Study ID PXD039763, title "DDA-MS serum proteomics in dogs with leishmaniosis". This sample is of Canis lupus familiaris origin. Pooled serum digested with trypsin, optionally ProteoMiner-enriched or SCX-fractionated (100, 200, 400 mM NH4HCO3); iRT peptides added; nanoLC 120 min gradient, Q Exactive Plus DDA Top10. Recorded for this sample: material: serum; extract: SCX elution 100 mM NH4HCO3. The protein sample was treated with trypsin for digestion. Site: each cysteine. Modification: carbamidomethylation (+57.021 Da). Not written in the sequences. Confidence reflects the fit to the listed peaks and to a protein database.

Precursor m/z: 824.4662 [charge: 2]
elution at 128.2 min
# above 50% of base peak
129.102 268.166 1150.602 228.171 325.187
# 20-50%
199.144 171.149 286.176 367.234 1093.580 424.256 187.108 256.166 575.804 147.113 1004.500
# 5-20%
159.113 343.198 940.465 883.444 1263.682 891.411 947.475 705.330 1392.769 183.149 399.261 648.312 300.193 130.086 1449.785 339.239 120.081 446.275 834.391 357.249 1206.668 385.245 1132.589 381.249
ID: unidentified